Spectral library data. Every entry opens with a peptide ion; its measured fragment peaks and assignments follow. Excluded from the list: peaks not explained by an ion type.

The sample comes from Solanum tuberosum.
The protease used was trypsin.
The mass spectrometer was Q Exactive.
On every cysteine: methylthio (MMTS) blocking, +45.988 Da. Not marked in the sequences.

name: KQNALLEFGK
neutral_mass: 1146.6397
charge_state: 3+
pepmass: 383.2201
peak_mz: [120.082,129.102,147.114,204.135,240.135,257.161,299.172,351.203,354.181,371.204,414.246,424.230,425.215,442.241,462.235,480.246,527.331,538.298,555.325,593.328]
ab: [100,86,49,98,11,10,9,81,17,31,7,7,34,64,39,33,6,12,25,41]
assignment: ["immonium F","y1-H2O","y1","y2","b2-NH3","b2","internal-NAL","y3","b3-NH3","b3","a4","b4-H2O","b4-NH3","b4","y4-H2O","y4","a5","b5-NH3","b5","y5"]
Reliability: almost certain, 99%

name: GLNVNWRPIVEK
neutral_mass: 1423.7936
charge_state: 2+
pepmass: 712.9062
peak_mz: [102.056,143.116,147.111,159.089,171.111,258.145,276.155,285.156,375.223,585.362,741.464,840.449,927.544,1022.585,1041.586,1050.585,1121.658,1140.661,1149.653,1254.699,1278.700]
ab: [22,82,100,15,53,42,26,59,18,16,14,15,23,15,53,14,18,18,18,13,13]
assignment: ["immonium E","a2","y1","immonium W","b2","y2-H2O","y2","b3","y3","y5","y6","b7","y7","a9","y8","b9","a10","y9","b10","y10","b11"]
Reliability: almost certain, 99%

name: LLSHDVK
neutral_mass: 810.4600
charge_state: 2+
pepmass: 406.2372
peak_mz: [110.072,129.101,130.086,147.114,199.181,225.099,227.175,246.182,253.094,293.150,322.115,338.181,340.126,352.162,361.208,439.194,453.210,498.268,548.282,566.293,567.287,585.299,680.372,698.382]
ab: [25,51,24,53,93,42,16,51,33,4,16,5,100,7,29,35,28,17,4,17,4,93,5,37]
assignment: ["immonium H","y1-H2O","y1-NH3","y1","a2","internal-SH","b2","y2","internal-HD","y5++","internal-SHD-H2O","internal-LSH","internal-SHD","internal-HDV","y3","internal-SHDV","internal-LSHD","y4","b5-H2O","b5","y5-H2O","y5","y6-H2O","y6"]
Reliability: almost certain, 99%